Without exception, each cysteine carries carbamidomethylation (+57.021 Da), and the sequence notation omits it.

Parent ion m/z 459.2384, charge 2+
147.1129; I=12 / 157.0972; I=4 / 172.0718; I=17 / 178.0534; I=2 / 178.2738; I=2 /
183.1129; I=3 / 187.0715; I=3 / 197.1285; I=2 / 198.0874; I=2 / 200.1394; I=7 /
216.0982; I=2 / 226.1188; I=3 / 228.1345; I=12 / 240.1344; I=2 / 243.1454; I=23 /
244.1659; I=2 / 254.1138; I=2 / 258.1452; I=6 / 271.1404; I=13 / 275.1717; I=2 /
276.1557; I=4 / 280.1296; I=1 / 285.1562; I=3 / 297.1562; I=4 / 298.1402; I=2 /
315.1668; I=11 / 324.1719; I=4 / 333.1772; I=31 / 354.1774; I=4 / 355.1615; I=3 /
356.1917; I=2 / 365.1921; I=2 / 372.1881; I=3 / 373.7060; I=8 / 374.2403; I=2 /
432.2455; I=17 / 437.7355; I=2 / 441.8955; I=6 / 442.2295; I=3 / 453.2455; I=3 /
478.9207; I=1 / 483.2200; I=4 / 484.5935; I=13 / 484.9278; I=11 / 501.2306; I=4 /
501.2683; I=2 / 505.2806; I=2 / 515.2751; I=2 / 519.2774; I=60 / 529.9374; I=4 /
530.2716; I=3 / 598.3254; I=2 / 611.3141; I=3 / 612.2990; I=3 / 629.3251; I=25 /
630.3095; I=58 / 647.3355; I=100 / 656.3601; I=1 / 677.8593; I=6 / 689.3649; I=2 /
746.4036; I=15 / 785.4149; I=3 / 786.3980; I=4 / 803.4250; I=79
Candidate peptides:
- NGVDTGVQK (75%)
Ions assigned:
- y6, 647.3355
- y8, 803.4250
- y6-17, 630.3095
- y6-18, 629.3251
- a3, 243.1454
- b2, 172.0718
- y7, 746.4036
- b3, 271.1404
- y1, 147.1129
- int VQ, 228.1345
- y6-18^2, 315.1668
- y7^2, 373.7060
- int VQ-28, 200.1394
- y2-17, 258.1452
- y8-17, 786.3980
- int GV, 157.0972
- y6^2, 324.1719
- int GVQ, 285.1562
- y8-18, 785.4149
- y3, 374.2403
- b3-17, 254.1138
- y2, 275.1717
- y7-17^2, 365.1921

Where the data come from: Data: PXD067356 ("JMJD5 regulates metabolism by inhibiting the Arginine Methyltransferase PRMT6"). The study covers Homo sapiens and Mus musculus. The sample: genotype: JMJD5 wild type. Proteins were subjected to digestion with trypsin. Setup: Orbitrap Fusion Lumos, HCD.